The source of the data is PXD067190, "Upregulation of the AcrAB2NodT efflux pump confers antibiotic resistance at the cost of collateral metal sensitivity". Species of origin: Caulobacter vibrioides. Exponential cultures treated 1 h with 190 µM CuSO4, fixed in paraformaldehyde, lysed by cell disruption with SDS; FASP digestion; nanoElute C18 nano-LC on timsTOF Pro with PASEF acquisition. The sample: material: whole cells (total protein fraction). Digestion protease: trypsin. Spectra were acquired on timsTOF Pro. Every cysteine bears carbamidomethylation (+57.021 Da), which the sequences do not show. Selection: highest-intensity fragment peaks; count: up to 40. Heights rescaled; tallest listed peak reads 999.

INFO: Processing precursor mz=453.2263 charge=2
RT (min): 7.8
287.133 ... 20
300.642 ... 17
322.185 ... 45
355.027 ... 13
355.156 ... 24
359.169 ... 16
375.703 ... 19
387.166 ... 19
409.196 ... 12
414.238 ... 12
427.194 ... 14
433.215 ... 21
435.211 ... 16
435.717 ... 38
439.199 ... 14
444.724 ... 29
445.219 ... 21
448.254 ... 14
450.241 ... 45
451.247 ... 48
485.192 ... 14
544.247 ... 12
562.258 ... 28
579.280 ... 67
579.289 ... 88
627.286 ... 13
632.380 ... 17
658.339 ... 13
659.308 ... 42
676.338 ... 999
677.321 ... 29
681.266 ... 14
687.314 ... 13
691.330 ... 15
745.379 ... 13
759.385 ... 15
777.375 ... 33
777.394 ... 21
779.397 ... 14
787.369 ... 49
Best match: QTPEQFR (very high)
Modifications: none | Theoretical neutral mass: 904.4403 Da | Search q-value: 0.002 | Specificity: one end was not made by the enzyme | Stretches of unproven order: F6-R7
Annotation:
y2+	322.185
y3+	450.241
y4+	579.289
y5+	676.338
y6+	777.394
y3-NH3+	433.215
y4-NH3+	562.258
y5-H2O+	658.339
y5-NH3+	659.308
y6-H2O+	759.385
internal PEQ	355.156